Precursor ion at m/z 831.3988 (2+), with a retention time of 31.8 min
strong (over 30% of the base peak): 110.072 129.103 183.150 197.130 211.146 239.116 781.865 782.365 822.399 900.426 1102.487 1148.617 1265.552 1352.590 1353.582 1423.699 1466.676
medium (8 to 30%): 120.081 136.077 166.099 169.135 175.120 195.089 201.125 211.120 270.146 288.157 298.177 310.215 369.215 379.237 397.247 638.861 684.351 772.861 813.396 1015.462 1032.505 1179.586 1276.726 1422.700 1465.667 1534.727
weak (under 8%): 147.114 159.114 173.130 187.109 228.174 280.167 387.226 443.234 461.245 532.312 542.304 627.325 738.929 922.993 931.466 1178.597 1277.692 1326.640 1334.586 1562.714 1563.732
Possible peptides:
1) VPLSYSDSEGGFFTR	0.99
Mods: none; Calculated mass: 1660.7733 Da; Share of listed intensity explained: 60%; Backbone bonds with an ion: 11 of 14; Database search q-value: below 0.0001; Measured neutral mass: 1660.783 Da; Order taken from the database: G11-T14
Annotated peaks: 175.12 (y1) | 627.33 (y5) | 684.35 (y6) | 813.40 (y7) | 900.43 (y8) | 1015.46 (y9) | 1102.49 (y10) | 1265.55 (y11) | 1352.59 (y12) | 1465.67 (y13) | 1562.71 (y14) | 781.87 (y14++) | 197.13 (b2) | 310.22 (b3) | 397.25 (b4) | 772.86 (y14-H2O++) | 379.24 (b4-H2O) | 542.30 (b5-H2O) | 169.14 (a2) | 822.40 (parent-H2O++) | 173.13 (int(LS-CO)) | 183.15 (int(PL-CO)) | 201.13 (int(LS)) | 211.15 (int(PL)) | 280.17 (int(PLS-H2O)) | 298.18 (int(PLS)) | 461.25 (int(PLSY)) | 120.08 (Imm-F) | 136.08 (Imm-Y) | 782.37 (y14++ M+1) | 1353.58 (y12 M+1) | 1466.68 (y13 M+1)

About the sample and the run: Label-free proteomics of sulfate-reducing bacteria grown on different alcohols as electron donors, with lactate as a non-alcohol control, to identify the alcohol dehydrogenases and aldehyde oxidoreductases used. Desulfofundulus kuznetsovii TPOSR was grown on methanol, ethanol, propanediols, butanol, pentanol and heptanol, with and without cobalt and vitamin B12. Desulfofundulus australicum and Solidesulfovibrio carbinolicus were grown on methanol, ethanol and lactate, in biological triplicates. The sample: material: cells; genotype: wild type; treatment: electron donor: methanol; dose: 20 mM; medium: sulfate basal medium with cobalt and vitamin B12; time: mid-exponential phase. Cleaved with trypsin. Fragmentation by HCD; spectra measured on Orbitrap Exploris 480.